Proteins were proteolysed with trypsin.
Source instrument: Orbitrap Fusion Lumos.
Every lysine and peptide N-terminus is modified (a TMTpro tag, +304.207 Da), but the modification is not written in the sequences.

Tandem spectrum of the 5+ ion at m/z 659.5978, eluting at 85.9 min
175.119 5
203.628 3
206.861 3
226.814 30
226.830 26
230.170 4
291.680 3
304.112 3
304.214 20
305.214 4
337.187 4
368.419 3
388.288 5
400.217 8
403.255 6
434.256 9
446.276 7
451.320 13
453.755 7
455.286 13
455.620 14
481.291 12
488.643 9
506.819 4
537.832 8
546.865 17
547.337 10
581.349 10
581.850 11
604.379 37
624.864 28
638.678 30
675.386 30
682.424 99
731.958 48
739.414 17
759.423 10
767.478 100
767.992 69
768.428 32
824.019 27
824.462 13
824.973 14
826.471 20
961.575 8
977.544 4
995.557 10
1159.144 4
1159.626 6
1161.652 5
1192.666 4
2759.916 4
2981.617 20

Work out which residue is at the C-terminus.
Arginine [R].

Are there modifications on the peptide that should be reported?
None.

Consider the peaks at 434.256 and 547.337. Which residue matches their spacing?
Between the peaks lies a gap of 113.081, matching leucine or isoleucine (L/I), for which the residue mass is 113.084.

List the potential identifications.
EIIKDVGVAIIGQTSSLAPADKR
How sure: almost certain, 99%
Next best: none

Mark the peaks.
175.119  y1
304.214  y2++
305.214  cleaved tag
400.217  int(IGQT)
434.256  b1
481.291  y6++
537.832  y7++
546.865  b4++
547.337  b2
581.349  y8++
581.850  y8++ 13C
604.379  b5++
624.864  y9++
675.386  y10++
682.424  b7++
731.958  b8++
739.414  y11++
767.478  b9++
824.019  b10++
824.462  y13++
961.575  y6

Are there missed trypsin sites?
The sequence shows 2: after K4 and K22.

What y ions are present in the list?
y1, y2, y6, y7, y8, y9, y10, y11 and y13.

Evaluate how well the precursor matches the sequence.
Taking 659.5981 as the calculated m/z, the error equals -0.4 ppm.

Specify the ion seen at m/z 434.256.
Ion b1 is the peak at m/z 434.256: the first residue (E), charge 1+.